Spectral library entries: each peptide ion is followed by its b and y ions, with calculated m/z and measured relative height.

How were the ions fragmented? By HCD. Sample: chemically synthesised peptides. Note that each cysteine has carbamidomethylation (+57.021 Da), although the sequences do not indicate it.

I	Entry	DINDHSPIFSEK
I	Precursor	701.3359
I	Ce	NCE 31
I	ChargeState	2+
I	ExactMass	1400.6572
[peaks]
1) {147.1128, 39} = y1+
2) {229.1183, 25} = b2+
3) {276.1554, 17} = y2+
4) {343.1612, 8} = b3+
5) {363.1874, 45} = y3+
6) {458.1881, 7} = b4+
7) {472.7455, 11} = y8++
8) {510.2558, 50} = y4+
9) {520.2458, 3} = b9++
10) {530.2589, 4} = y9++
11) {587.2804, 34} = y10++
12) {595.2471, 31} = b5+
13) {643.8224, 15} = y11++
14) {682.2791, 62} = b6+
15) {720.3926, 100} = y6+
16) {779.3318, 6} = b7+
17) {807.4247, 45} = y7+
18) {892.4159, 27} = b8+
19) {944.4836, 33} = y8+
20) {1039.4844, 14} = b9+
21) {1059.5105, 14} = y9+
22) {1126.5164, 5} = b10+
23) {1173.5535, 21} = y10+
24) {1255.5590, 9} = b11+
END

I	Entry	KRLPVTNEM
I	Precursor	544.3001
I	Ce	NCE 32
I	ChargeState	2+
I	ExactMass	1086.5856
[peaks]
1) {150.0583, 52} = y1+
2) {279.1009, 18} = y2+
3) {285.2033, 22} = b2+
4) {297.7079, 6} = b5++
5) {348.2318, 9} = b6++
6) {393.1439, 11} = y3+
7) {398.2874, 21} = b3+
8) {405.2532, 39} = b7++
9) {469.7745, 97} = b8++
10) {494.1915, 8} = y4+
11) {495.3402, 3} = b4+
12) {594.4086, 100} = b5+
13) {690.3127, 10} = y6+
14) {695.4563, 50} = b6+
15) {803.3968, 5} = y7+
16) {809.4992, 97} = b7+
17) {938.5418, 50} = b8+
18) {959.4979, 9} = y8+
END

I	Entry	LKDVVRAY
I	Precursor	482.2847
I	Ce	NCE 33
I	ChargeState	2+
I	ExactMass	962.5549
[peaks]
1) {182.0812, 2} = y1+
2) {242.1863, 6} = b2+
3) {357.2133, 4} = b3+
4) {409.2194, 3} = y3+
5) {425.7427, 18} = y7++
6) {508.2878, 9} = y4+
7) {607.3562, 19} = y5+
8) {722.3832, 100} = y6+
9) {850.4781, 9} = y7+
END

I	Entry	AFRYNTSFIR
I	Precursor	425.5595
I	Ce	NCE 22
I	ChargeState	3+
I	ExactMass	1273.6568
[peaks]
1) {175.1190, 12} = y1+
2) {218.1394, 8} = y3++
3) {219.1128, 4} = b2+
4) {261.6554, 6} = y4++
5) {288.2030, 28} = y2+
6) {312.1792, 5} = y5++
7) {326.6637, 7} = b5++
8) {375.2139, 5} = b3+
9) {377.1876, 16} = b6++
10) {420.7036, 4} = b7++
11) {435.2714, 100} = y3+
12) {522.3035, 72} = y4+
13) {528.7829, 37} = y8++
14) {538.2772, 4} = b4+
15) {602.3171, 33} = y9++
16) {623.3511, 14} = y5+
17) {652.3202, 24} = b5+
18) {737.3940, 1} = y6+
19) {753.3679, 9} = b6+
20) {840.3999, 4} = b7+
END

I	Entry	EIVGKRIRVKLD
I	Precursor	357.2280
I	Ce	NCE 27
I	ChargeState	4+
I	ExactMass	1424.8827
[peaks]
1) {134.0448, 10} = y1+
2) {343.2293, 1} = y8+++
3) {362.2365, 100} = y9+++
4) {395.2593, 95} = y10+++
5) {431.6223, 4} = b11+++
6) {432.9540, 6} = y11+++
7) {542.8511, 10} = y9++
8) {592.3853, 3} = y10++
END

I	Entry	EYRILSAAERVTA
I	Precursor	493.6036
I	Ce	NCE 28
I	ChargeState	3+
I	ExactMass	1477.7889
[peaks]
1) {191.1026, 31} = y2+
2) {281.6528, 1} = b4++
3) {323.6796, 13} = y6++
4) {338.1949, 3} = b5++
5) {359.1981, 6} = y7++
6) {381.7109, 3} = b6++
7) {402.7141, 3} = y8++
8) {417.2294, 2} = b7++
9) {446.2722, 16} = y4+
10) {449.2143, 3} = b3+
11) {562.2984, 13} = b4+
12) {575.3148, 57} = y5+
13) {593.8488, 9} = y11++
14) {595.3198, 10} = b10++
15) {646.3519, 100} = y6+
16) {675.3824, 20} = b5+
17) {695.3779, 28} = b12++
18) {717.3890, 37} = y7+
19) {762.4145, 12} = b6+
20) {804.4210, 44} = y8+
21) {833.4516, 12} = b7+
22) {904.4887, 2} = b8+
23) {917.5051, 1} = y9+
END

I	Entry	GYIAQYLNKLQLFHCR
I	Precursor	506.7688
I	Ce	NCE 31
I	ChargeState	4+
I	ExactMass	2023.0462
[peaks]
1) {175.1190, 7} = y1+
2) {221.0921, 39} = b2+
3) {236.6079, 6} = y3++
4) {310.1421, 4} = y4++
5) {334.1761, 7} = b3+
6) {335.1496, 11} = y2+
7) {366.6841, 2} = y5++
8) {405.2133, 2} = b4+
9) {443.5800, 1} = y10+++
10) {472.2085, 27} = y3+
11) {487.2555, 6} = y7++
12) {497.9345, 8} = y11+++
13) {540.6207, 8} = y12+++
14) {551.3029, 9} = y8++
15) {564.2997, 24} = y13+++
16) {601.9944, 14} = y14+++
17) {608.3244, 34} = y9++
18) {619.2769, 31} = y4+
19) {656.3489, 5} = y15+++
20) {664.8665, 43} = y10++
21) {732.3610, 22} = y5+
22) {746.3981, 100} = y11++
23) {810.4274, 21} = y12++
24) {845.9459, 35} = y13++
25) {860.4196, 24} = y6+
26) {973.5037, 16} = y7+
27) {1101.5986, 2} = y8+
28) {1215.6415, 4} = y9+
END

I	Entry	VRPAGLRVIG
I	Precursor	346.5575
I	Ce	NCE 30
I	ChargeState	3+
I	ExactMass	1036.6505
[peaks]
1) {189.1234, 2} = y2+
2) {256.1768, 8} = b2+
3) {375.7403, 100} = b7++
4) {424.2667, 2} = b4+
5) {425.2745, 14} = b8++
6) {444.2929, 7} = y4+
7) {469.7983, 6} = y9++
8) {481.2881, 9} = b5+
9) {481.8165, 2} = b9++
10) {557.3770, 3} = y5+
11) {594.3722, 4} = b6+
12) {614.3984, 7} = y6+
13) {685.4355, 2} = y7+
END

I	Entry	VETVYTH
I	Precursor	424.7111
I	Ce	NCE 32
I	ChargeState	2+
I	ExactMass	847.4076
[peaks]
1) {156.0768, 100} = y1+
2) {229.1183, 35} = b2+
3) {257.1244, 64} = y2+
4) {260.1317, 1} = y4++
5) {330.1660, 6} = b3+
6) {420.1878, 51} = y3+
7) {519.2562, 10} = y4+
8) {620.3038, 29} = y5+
9) {749.3464, 11} = y6+
END

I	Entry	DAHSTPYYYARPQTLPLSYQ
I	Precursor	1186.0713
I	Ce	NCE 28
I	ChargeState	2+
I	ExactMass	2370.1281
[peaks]
1) {147.0764, 17} = y1+
2) {324.1302, 100} = b3+
3) {397.1718, 7} = y3+
4) {411.1623, 66} = b4+
5) {512.2100, 83} = b5+
6) {607.3086, 97} = y5+
7) {772.3260, 12} = b7+
8) {882.9207, 36} = b15++
9) {931.4470, 17} = b16++
10) {935.3893, 16} = b8+
11) {987.9891, 53} = b17++
12) {1031.5051, 31} = b18++
13) {1046.5516, 16} = y9+
14) {1093.0393, 48} = y18++
15) {1098.4528, 10} = b9+
16) {1113.0367, 19} = b19++
17) {1128.5579, 10} = y19++
18) {1202.6528, 14} = y10+
19) {1273.6899, 16} = y11+
20) {1325.5909, 16} = b11+
21) {1436.7533, 17} = y12+
END

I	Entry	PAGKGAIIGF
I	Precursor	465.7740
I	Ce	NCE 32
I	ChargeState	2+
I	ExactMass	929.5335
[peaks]
1) {166.0863, 100} = y1+
2) {169.0972, 15} = b2+
3) {223.1077, 79} = y2+
4) {226.1186, 8} = b3+
5) {241.6397, 4} = b6++
6) {298.1818, 17} = b7++
7) {336.1918, 8} = y3+
8) {354.2136, 26} = b4+
9) {354.7238, 3} = b8++
10) {411.2350, 7} = b5+
11) {482.2722, 33} = b6+
12) {595.3562, 90} = b7+
13) {708.4403, 22} = b8+
14) {762.4509, 12} = y8+
15) {765.4617, 12} = b9+
16) {833.4880, 20} = y9+
END

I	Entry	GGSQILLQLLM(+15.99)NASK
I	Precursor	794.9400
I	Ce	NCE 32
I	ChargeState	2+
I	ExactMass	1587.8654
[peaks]
1) {115.0502, 9} = b2+
2) {147.1128, 12} = y1+
3) {202.0822, 17} = b3+
4) {234.1448, 20} = y2+
5) {305.1819, 12} = y3+
6) {330.1408, 53} = b4+
7) {419.2249, 37} = y4+
8) {443.2249, 54} = b5+
9) {556.3090, 31} = b6+
10) {566.2603, 48} = y5+
11) {669.3930, 14} = b7+
12) {679.3444, 50} = y6+
13) {792.4284, 60} = y7+
14) {797.4516, 6} = b8+
15) {910.5356, 6} = b9+
16) {920.4870, 69} = y8+
17) {1033.5710, 94} = y9+
18) {1146.6552, 100} = y10+
19) {1259.7391, 26} = y11+
20) {1355.7351, 6} = b13+
END

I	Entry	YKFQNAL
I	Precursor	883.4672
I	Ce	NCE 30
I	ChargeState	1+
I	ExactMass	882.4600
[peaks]
1) {292.1656, 100} = b2+
2) {317.1819, 46} = y3+
3) {439.2340, 75} = b3+
4) {445.2405, 57} = y4+
5) {567.2925, 75} = b4+
6) {592.3090, 52} = y5+
7) {681.3355, 45} = b5+
8) {720.4039, 42} = y6+
9) {752.3726, 87} = b6+
END

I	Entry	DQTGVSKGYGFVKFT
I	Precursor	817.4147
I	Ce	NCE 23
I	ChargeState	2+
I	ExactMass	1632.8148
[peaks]
1) {395.2289, 17} = y3+
2) {757.8856, 100} = b14++
3) {759.9012, 33} = y14++
4) {1239.6005, 33} = b12+
END